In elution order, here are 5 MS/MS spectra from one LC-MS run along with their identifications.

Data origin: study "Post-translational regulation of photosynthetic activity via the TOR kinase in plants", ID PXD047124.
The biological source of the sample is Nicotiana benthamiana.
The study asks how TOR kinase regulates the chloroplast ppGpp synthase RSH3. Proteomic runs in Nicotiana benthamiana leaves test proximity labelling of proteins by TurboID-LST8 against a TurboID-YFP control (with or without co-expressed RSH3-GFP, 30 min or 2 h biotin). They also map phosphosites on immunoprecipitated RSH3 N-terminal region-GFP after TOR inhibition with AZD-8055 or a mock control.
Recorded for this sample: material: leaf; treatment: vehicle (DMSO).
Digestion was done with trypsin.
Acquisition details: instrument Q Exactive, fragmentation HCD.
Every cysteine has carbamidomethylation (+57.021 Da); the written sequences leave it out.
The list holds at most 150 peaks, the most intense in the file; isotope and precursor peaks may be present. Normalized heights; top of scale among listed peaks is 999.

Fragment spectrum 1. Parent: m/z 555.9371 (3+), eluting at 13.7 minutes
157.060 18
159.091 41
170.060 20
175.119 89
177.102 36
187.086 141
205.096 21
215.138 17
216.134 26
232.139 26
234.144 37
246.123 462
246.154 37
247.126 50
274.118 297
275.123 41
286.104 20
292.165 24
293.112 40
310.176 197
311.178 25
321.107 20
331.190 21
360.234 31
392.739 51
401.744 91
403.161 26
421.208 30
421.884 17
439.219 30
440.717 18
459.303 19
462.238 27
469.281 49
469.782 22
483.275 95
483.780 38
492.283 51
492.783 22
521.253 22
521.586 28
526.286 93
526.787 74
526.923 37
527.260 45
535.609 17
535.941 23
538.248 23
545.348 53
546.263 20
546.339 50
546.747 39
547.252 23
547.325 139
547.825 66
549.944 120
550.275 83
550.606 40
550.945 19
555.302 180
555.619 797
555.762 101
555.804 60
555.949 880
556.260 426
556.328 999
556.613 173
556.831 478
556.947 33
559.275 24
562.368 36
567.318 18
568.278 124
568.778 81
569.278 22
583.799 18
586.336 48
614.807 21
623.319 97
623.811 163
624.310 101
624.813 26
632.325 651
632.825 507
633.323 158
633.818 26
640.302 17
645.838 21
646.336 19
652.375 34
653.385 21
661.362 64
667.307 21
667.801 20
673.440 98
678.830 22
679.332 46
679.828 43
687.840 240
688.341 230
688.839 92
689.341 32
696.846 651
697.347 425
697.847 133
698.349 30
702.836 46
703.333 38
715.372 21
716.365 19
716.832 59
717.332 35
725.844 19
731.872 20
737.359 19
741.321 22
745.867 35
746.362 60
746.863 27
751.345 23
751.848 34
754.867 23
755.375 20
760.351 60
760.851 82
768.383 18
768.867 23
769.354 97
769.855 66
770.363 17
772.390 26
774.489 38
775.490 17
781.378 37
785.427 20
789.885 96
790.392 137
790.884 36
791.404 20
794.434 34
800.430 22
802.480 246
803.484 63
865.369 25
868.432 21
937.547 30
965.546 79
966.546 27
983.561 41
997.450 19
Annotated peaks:
234.144  y2+ +SK
652.375  y5+ +RYV
526.286  y8++ +RQD
583.799  y9++ +D
632.325  y10++ +P
421.884  y10+++
696.846  y11++ +E
789.885  y12++ +W
526.923  y12+++
274.118  b2+ +SW
403.161  b3+ +E
716.832  b11++
760.351  b12++ +S
216.134  y2-H2O+
623.319  y10-H2O++
623.811  y10-NH3++
687.840  y11-H2O++
781.378  y12-NH3++
751.345  b12-H2O++
246.123  a2+
159.091  immonium W
247.126  a2+ isotope
275.123  b2+ isotope
526.787  y8++ isotope
527.260  y12+++ isotope
624.310  y10-NH3++ isotope
624.813  y10-NH3++ 2nd isotope
632.825  y10++ isotope
633.323  y10++ 2nd isotope
688.341  y11-H2O++ isotope
688.839  y11-H2O++ 2nd isotope
689.341  y11-H2O++ 3rd isotope
697.347  y11++ isotope
697.847  y11++ 2nd isotope
698.349  y11++ 3rd isotope
717.332  b11++ isotope
751.848  b12-H2O++ isotope
760.851  b12++ isotope
790.392  y12++ isotope
Best candidate: SWEPDRQDRYVSK
ID confidence: very high, 99%
Alternative assignments: none close
Precursor neutral mass: 1664.789 Da
Order taken from the database: R6-D8, R9-V11

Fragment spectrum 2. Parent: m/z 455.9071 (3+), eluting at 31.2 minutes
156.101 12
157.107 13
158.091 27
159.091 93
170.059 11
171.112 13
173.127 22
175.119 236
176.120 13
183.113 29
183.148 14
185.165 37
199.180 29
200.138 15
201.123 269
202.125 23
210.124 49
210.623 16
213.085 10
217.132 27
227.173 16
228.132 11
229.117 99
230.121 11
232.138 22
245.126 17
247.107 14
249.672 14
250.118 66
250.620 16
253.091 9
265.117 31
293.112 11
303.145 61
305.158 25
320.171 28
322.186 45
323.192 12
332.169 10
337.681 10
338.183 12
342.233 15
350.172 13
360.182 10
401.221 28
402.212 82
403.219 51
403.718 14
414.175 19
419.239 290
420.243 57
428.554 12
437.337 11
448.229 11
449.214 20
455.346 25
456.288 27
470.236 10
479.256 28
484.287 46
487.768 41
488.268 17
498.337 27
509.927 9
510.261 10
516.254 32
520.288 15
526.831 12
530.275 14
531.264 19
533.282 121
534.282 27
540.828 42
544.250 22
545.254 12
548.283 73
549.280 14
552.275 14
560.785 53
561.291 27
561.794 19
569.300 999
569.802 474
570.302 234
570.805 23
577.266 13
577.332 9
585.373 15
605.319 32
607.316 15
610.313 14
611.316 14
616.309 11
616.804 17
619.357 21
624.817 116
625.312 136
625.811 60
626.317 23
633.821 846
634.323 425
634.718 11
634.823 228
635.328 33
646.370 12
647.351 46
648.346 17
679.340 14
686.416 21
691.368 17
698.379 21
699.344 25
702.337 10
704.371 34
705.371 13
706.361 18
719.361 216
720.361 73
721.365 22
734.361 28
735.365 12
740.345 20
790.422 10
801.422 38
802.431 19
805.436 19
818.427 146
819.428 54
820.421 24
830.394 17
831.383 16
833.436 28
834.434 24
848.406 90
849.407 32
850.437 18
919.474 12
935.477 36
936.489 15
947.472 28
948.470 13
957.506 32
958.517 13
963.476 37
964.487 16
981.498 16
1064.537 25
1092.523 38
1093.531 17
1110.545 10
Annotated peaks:
175.119  y1+ +R
322.186  y2+ +F
419.239  y3+ +P
210.124  y3++
533.282  y4+ +N
719.361  y5+ +W
360.182  y5++
818.427  y6+ +V
487.768  y7++ +R
569.300  y8++ +Y
633.821  y9++ +E
229.117  b2+ +VE
548.283  b4+ +YR
647.351  b5+ +V
833.436  b6+ +W
947.472  b7+ +N
157.107  y1-H2O+
158.091  y1-NH3+
305.158  y2-NH3+
402.212  y3-NH3+
516.254  y4-NH3+
702.337  y5-NH3+
957.506  y7-NH3+
479.256  y7-NH3++
560.785  y8-NH3++
624.817  y9-H2O++
625.312  y9-NH3++
530.275  b4-H2O+
201.123  a2+
520.288  a4+
619.357  a5+
805.436  a6+
919.474  a7+
217.132  internal PF-CO
245.126  internal PF
265.117  internal EY-CO
293.112  internal EY
320.171  internal YR
449.214  internal EYR
605.319  internal YRVW
159.091  immonium W
176.120  y1+ isotope
202.125  a2+ isotope
210.623  y3++ isotope
230.121  b2+ isotope
323.192  y2+ isotope
420.243  y3+ isotope
488.268  y7++ isotope
534.282  y4+ isotope
561.291  y8-NH3++ isotope
561.794  y8-NH3++ 2nd isotope
569.802  y8++ isotope
570.302  y8++ 2nd isotope
570.805  y8++ 3rd isotope
625.811  y9-NH3++ isotope
626.317  y9-NH3++ 2nd isotope
634.323  y9++ isotope
634.823  y9++ 2nd isotope
635.328  y9++ 3rd isotope
720.361  y5+ isotope
721.365  y5+ 2nd isotope
819.428  y6+ isotope
834.434  b6+ isotope
948.470  b7+ isotope
958.517  y7-NH3+ isotope
Best candidate: VEYRVWNPFR
ID confidence: very high, 99%
Alternative assignments: none close
Precursor neutral mass: 1364.699 Da
Order taken from the database: none

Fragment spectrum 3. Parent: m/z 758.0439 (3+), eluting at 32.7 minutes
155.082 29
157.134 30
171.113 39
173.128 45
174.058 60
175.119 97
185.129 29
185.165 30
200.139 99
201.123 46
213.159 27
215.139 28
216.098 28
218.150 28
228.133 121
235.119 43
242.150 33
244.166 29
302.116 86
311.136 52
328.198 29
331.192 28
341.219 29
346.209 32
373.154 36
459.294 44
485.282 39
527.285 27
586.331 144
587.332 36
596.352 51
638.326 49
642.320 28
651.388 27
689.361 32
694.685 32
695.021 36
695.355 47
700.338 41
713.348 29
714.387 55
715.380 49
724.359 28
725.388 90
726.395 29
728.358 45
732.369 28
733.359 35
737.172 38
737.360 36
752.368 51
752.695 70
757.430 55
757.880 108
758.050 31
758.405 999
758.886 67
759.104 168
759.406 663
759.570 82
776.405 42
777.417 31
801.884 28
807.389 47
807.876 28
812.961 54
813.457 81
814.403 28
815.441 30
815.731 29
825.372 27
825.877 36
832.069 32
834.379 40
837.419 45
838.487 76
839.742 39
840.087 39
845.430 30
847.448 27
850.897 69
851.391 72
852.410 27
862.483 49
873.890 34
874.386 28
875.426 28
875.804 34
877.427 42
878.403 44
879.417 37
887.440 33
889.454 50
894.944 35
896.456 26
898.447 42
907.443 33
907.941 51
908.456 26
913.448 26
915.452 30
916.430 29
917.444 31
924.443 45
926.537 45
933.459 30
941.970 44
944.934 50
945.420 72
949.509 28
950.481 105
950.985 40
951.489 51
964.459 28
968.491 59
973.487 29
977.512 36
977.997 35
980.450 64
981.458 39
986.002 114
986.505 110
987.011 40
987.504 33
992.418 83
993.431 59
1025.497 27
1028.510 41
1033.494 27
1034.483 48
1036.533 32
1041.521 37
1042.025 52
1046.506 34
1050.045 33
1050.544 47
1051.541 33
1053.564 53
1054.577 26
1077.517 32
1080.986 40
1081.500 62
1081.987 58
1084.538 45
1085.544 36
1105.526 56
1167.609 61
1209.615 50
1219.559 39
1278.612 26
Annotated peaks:
218.150  y2+ +AK
346.209  y3+ +Q
459.294  y4+ +L
596.352  y5+ +H
725.388  y6+ +E
838.487  y7+ +L
1053.564  y9+ +SQ
527.285  y9++
1167.609  y10+ +N
950.481  y16++
986.002  y17++ +A
1050.045  y18++ +Q
174.058  b1+ +(ac)-M
302.116  b2+ +Q
373.154  b3+ +A
992.418  b8+
1105.526  b9+ +I
1219.559  b10+ +N
200.139  y2-H2O+
201.123  y2-NH3+
328.198  y3-H2O+
949.509  y8-NH3+
1036.533  y9-NH3+
689.361  y12-NH3++
898.447  y15-NH3++
941.970  y16-NH3++
977.512  y17-NH3++
1041.521  y18-NH3++
1077.517  a9+
752.368  precursor-NH3+++
726.395  y6+ isotope
950.985  y16++ isotope
951.489  y16++ 2nd isotope
986.505  y17++ isotope
987.011  y17++ 2nd isotope
987.504  y17++ 3rd isotope
1042.025  y18-NH3++ isotope
1050.544  y18++ isotope
Best candidate: (ac)-MQASDRFNINSQLEHLQAK
ID confidence: very high, 99%
Alternative assignments: none close
Precursor neutral mass: 2271.110 Da
Order taken from the database: S4-N8, S11-Q12, A18-K19

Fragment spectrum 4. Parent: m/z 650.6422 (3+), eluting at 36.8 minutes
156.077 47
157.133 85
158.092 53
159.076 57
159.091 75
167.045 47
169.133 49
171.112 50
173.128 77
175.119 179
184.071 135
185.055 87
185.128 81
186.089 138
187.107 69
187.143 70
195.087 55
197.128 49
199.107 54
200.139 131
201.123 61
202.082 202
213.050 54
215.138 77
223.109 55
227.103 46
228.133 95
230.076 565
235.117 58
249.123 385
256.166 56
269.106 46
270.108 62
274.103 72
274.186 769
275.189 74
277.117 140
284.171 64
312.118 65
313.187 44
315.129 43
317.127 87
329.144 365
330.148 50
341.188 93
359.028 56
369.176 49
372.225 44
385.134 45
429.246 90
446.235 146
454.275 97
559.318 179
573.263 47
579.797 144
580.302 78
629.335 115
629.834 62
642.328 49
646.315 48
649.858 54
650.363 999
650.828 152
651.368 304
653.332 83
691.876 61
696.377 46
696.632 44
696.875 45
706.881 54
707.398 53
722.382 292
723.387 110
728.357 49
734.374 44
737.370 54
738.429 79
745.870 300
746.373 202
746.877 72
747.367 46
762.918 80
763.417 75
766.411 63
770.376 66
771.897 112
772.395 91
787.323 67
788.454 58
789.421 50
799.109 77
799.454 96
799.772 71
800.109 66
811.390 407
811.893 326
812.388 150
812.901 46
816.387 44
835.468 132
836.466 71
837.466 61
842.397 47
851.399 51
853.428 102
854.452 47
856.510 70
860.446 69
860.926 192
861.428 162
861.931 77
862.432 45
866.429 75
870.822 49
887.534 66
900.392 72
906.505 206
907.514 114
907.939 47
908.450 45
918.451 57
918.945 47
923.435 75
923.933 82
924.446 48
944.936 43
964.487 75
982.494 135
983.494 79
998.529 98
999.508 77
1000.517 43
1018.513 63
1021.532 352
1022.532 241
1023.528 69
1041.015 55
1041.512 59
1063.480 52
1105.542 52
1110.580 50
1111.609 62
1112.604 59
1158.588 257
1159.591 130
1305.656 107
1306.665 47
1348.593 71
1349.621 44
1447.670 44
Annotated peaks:
175.119  y1+ +R
274.186  y2+ +V
446.235  y4+ +GD
559.318  y5+ +L
722.382  y6+ +Y
835.468  y7+ +L
906.505  y8+ +A
1021.532  y9+ +D
1158.588  y10+ +H
579.797  y10++
1305.656  y11+ +F
653.332  y11++
745.870  y13++ +GQ
811.390  y14++ +M
860.926  y15++ +V
230.076  b2+ +ND
329.144  b3+ +V
158.092  y1-NH3+
213.050  b2-NH3+
312.118  b3-NH3+
202.082  a2+
157.133  internal AL-CO
171.112  internal LG
185.128  internal AL
186.089  internal GQ
317.127  internal MGQ
275.189  y2+ isotope
330.148  b3+ isotope
580.302  y10++ isotope
723.387  y6+ isotope
746.373  y13++ isotope
746.877  y13++ 2nd isotope
811.893  y14++ isotope
812.388  y14++ 2nd isotope
836.466  y7+ isotope
837.466  y7+ 2nd isotope
861.428  y15++ isotope
861.931  y15++ 2nd isotope
862.432  y15++ 3rd isotope
907.514  y8+ isotope
1022.532  y9+ isotope
1023.528  y9+ 2nd isotope
1159.591  y10+ isotope
1306.665  y11+ isotope
Best candidate: NDVMGQFHDALYLGDVR
ID confidence: very high, 99%
Alternative assignments: none close
Precursor neutral mass: 1948.905 Da
Order taken from the database: N1-D2, G5-Q6, G14-D15

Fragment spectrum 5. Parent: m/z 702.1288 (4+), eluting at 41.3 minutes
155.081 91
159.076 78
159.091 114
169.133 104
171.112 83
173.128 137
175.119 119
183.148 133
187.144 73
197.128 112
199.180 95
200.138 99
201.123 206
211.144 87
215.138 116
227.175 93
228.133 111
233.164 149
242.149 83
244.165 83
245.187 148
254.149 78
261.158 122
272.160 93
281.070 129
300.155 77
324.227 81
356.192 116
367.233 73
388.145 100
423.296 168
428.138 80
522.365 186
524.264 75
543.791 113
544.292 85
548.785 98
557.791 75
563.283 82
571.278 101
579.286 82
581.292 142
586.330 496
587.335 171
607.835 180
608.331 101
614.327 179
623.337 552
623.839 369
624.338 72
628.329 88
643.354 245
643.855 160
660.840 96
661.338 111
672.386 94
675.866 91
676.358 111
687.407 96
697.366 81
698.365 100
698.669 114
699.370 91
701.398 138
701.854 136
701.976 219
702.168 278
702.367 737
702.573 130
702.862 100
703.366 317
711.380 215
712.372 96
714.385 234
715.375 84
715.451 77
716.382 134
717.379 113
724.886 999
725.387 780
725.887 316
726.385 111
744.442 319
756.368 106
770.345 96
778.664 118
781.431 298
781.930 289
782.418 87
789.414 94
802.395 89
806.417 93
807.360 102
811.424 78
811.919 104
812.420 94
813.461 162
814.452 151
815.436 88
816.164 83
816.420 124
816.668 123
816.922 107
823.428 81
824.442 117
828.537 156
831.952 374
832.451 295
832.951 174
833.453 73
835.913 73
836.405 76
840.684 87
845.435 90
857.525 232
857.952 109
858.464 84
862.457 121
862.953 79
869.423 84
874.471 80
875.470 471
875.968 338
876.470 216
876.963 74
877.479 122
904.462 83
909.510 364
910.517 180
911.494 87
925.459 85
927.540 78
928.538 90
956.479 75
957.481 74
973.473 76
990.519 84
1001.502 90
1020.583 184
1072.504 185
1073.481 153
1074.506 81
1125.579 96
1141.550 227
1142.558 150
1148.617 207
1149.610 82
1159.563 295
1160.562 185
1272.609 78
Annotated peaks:
607.835  y10++
643.354  y11++ +A
724.886  y12++ +Y
781.431  y13++ +L
831.952  y14++ +T
875.470  y15++ +S
197.128  b2+ +VP
423.296  b4+ +II
522.365  b5+ +V
909.510  b9+
169.133  a2+
324.227  internal PII
388.145  internal TGND
608.331  y10++ isotope
643.855  y11++ isotope
725.387  y12++ isotope
725.887  y12++ 2nd isotope
726.385  y12++ 3rd isotope
781.930  y13++ isotope
832.451  y14++ isotope
832.951  y14++ 2nd isotope
833.453  y14++ 3rd isotope
875.968  y15++ isotope
876.470  y15++ 2nd isotope
910.517  b9+ isotope
Best candidate: VPIIVTGNDFSTLYAPLIRDGRMEK
ID confidence: high, 90%
Alternative assignments: none close
Precursor neutral mass: 2804.486 Da
Order taken from the database: V1-P2, T6-D9, P16-K25